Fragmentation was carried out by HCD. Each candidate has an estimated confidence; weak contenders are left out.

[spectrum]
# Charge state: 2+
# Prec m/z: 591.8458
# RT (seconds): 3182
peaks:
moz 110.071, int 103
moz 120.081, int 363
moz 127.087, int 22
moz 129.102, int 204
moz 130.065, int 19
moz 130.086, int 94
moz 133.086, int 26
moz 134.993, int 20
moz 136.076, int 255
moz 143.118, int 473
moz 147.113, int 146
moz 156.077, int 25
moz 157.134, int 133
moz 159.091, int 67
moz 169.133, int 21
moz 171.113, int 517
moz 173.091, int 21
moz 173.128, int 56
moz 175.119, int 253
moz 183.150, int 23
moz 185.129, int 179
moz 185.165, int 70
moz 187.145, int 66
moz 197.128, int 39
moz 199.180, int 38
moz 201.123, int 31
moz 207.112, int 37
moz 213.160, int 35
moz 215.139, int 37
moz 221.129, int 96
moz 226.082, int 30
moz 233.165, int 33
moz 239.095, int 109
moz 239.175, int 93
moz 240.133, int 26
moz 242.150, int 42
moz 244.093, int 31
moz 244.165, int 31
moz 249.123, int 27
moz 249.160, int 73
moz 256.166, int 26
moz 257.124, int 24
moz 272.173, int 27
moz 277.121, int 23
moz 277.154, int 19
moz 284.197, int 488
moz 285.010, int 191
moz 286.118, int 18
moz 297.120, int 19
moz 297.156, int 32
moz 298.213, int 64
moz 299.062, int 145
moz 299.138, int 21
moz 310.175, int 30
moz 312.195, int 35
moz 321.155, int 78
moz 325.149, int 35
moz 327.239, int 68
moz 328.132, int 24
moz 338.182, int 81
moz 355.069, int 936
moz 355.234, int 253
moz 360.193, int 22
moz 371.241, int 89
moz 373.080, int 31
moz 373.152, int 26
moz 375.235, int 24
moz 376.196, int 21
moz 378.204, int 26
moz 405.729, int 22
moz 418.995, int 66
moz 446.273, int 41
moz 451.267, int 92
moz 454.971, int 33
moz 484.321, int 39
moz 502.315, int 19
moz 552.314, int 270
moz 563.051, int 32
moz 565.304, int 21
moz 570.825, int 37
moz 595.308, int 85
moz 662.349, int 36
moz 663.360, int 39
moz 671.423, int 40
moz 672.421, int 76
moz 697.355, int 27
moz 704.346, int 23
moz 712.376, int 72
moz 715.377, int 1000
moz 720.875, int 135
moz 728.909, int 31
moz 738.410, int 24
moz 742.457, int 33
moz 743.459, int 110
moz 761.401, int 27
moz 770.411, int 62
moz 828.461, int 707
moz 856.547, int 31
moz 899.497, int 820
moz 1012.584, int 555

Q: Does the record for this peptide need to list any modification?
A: No.

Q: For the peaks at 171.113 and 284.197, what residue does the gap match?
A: The gap comes to 113.084. The residue that fits is leucine or isoleucine (L/I), residue mass 113.084.

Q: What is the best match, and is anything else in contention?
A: {"AVLAIYTIYR": "very strong"}

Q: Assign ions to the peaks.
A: 136.076 Y immonium; 143.118 a(2)+; 157.134 internal LA-CO; 171.113 b(2)+; 175.119 y(1)+; 185.129 internal LA; 185.165 internal VL-CO; 187.145 internal TI-CO; 197.128 internal TI-H2O; 213.160 internal VL; 215.139 internal TI; 249.160 internal IY-CO; 277.154 internal IY; 284.197 b(3)+; 298.213 internal LAI; 321.155 y(2)-NH3+; 327.239 a(4)+; 338.182 y(2)+; 355.234 b(4)+; 360.193 internal IYT-H2O; 378.204 internal IYT; 405.729 y(6)-H2O++; 451.267 y(3)+; 552.314 y(4)+; 715.377 y(5)+; 828.461 y(6)+; 899.497 y(7)+; 1012.584 y(8)+

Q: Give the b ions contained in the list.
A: b2, b3 and b4.

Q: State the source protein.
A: Coatomer subunit beta (COPB1, P53618), residues 155 to 164.

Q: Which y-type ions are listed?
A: y1, y2, y3, y4, y5, y6, y7 and y8.

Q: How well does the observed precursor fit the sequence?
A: The m/z should be 591.8477 in theory, so the error is -3.2 ppm.